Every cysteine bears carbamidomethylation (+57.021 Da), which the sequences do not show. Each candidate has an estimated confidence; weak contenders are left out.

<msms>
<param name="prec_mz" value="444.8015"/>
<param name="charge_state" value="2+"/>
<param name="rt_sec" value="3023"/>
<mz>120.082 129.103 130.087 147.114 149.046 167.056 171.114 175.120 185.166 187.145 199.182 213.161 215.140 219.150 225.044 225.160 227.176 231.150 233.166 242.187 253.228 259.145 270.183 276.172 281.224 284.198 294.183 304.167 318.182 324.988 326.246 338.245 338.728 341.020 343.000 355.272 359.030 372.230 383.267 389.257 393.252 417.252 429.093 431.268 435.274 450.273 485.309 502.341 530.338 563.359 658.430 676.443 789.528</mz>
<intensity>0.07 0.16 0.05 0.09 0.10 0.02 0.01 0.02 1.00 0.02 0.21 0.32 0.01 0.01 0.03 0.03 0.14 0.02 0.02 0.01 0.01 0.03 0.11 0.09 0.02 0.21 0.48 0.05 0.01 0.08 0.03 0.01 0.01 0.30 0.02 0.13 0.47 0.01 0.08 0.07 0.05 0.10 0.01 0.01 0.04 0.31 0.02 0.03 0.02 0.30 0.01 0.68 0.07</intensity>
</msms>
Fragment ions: 147.11 y1, 294.18 y2, 393.25 y3, 450.27 y4, 563.36 y5, 676.44 y6, 338.73 y6(2+), 789.53 y7, 213.16 b2, 326.25 b3, 129.10 y1-H2O, 130.09 y1-NH3, 276.17 y2-H2O, 185.17 a2, 171.11 internal IG, 199.18 internal II-CO, 227.18 internal II, 270.18 internal IGV, 284.20 internal IIG, 304.17 internal GVF, 383.27 internal IIGV, 417.25 internal IGVF, 120.08 imm(F)
Candidate: VIIIGVFK
Chance of being right: 99%
Lower-ranked matches: none close
Modified residues: none
Elemental formula: C45H77N9O9
Calculated mass: 887.5844 Da
Mass error: +4.5 ppm
Bonds covered: 7 of 7
Protein match: Protein disulfide-isomerase A4 (PDIA4, P13667)
Taxon: Homo sapiens
Measured neutral mass: 887.588 Da
Order not fixed by the main ion series: none

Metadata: In terms of species, the sample is from Homo sapiens. MS/MS fragmentation: HCD.